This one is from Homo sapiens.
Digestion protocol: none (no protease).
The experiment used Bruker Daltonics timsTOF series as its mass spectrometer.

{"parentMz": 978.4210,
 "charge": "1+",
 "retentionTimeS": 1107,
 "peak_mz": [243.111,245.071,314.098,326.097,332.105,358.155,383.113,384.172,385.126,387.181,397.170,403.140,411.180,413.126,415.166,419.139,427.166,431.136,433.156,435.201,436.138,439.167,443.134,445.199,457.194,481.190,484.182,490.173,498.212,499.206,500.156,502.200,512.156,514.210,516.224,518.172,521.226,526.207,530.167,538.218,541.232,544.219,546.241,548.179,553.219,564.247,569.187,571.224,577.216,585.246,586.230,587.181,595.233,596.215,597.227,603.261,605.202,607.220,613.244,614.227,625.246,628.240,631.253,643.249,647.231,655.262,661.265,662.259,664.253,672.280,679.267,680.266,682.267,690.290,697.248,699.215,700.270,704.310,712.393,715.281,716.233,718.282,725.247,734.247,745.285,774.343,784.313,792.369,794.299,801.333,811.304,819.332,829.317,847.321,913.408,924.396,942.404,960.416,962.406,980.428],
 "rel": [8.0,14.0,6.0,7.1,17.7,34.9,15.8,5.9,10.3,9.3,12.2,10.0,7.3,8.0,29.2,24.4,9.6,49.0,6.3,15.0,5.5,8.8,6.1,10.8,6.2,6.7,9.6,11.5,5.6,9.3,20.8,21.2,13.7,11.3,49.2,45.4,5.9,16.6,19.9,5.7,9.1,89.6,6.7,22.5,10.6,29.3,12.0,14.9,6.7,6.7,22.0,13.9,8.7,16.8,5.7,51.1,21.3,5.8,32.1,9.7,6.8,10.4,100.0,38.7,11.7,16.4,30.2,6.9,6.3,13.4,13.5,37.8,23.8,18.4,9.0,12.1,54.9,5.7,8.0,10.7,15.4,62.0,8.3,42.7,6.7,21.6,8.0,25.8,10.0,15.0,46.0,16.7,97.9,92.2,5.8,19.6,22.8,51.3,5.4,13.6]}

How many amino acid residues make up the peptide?
Its length is 9 residues.

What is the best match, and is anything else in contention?
GEIDESSEL - 99%

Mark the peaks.
435.201: y4
564.247: y5
679.267: y6
792.369: y7
415.166: b4
544.219: b5
631.253: b6
718.282: b7
847.321: b8
546.241: y5-H2O
661.265: y6-H2O
774.343: y7-H2O
397.170: b4-H2O
526.207: b5-H2O
613.244: b6-H2O
700.270: b7-H2O
829.317: b8-H2O
387.181: a4
516.224: a5
603.261: a6
690.290: a7
819.332: a8
960.416: precursor-H2O
314.098: int DES-H2O
332.105: int DES
358.155: int EID
419.139: int DESS
433.156: int ESSE
662.259: y6-H2O+i